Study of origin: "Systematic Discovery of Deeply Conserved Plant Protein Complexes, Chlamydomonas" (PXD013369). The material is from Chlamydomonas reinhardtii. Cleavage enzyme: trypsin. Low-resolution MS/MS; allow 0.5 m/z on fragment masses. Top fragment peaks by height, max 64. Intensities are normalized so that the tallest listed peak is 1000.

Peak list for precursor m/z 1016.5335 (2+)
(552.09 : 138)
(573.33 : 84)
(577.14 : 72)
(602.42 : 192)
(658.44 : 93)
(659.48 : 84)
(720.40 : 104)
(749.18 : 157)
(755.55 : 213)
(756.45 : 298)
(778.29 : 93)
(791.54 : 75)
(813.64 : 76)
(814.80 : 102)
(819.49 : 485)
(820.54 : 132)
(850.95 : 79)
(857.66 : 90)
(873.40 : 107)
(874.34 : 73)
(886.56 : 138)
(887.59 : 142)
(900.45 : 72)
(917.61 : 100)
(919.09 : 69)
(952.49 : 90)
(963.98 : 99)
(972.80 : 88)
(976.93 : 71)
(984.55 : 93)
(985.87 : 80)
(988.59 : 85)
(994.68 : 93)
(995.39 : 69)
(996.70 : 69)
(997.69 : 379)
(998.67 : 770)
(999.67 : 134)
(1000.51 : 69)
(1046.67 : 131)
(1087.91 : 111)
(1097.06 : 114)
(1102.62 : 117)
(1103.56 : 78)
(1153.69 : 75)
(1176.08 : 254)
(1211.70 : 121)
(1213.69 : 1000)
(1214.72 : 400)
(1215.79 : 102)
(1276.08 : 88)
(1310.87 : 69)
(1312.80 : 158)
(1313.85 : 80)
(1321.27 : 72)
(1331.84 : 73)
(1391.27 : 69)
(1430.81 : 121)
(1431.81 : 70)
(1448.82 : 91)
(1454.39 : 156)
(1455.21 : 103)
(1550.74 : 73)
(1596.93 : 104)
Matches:
1. HGLQGGGLVPQASLDSAAPTR [0.90]
Modified residues: none
Elemental formula: C86H142N28O29
Theoretical neutral mass: 2031.0498 Da
Mass error: +1.3 ppm
Intensity explained: 35%
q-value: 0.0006
Organism: Chlamydomonas reinhardtii
Neutral mass: 2031.052 Da
Order not shown by the fragments: H1-Q4, G5-L8, P10-Q11, S13-L14, S16-R21
Ion assignments: 602.42 (y6), 658.44 (b14++), 720.40 (b8), 791.54 (a9), 819.49 (b9), 820.54 (b9 isotope), 900.45 (y9-NH3), 917.61 (y9), 988.59 (y10), 1213.69 (y12), 1214.72 (y12 isotope), 1312.80 (y13), 1313.85 (y13 isotope), 1430.81 (b15), 1431.81 (b15 isotope), 1596.93 (y17)